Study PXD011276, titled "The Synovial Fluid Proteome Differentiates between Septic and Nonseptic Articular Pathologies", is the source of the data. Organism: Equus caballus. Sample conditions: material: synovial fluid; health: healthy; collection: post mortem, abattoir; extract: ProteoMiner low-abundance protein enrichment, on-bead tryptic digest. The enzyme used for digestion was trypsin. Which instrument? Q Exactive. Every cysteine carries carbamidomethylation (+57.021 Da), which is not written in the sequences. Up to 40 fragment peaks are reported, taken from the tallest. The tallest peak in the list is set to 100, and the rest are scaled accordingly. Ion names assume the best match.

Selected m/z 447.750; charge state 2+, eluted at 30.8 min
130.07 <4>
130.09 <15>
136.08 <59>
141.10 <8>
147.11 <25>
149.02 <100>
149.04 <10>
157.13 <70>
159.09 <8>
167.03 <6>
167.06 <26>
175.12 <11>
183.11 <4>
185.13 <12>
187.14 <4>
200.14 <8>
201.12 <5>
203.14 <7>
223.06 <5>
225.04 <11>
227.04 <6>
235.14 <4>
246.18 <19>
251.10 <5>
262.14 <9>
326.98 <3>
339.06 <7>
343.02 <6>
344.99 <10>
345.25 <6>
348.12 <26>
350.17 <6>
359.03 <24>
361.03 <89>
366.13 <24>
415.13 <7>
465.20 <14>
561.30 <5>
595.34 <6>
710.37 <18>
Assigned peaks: y1 +K (147.11); y2 +V (246.18); y3 +V (345.25); y5 +SY (595.34); y6 +D (710.37); b2 +AL (185.13); y1-NH3 (130.09); a2 (157.13); DSY-H2O internal (348.12); SYV internal (350.17); DSY internal (366.13); DSYV internal (465.20); immonium Y (136.08)
Candidate sequences:
1. ALDSYVVK	99%
Theoretical neutral mass: 893.4858 Da
Bonds covered: 5 of 7
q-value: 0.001
Taxon: Equus caballus
Observed mass: 893.485 Da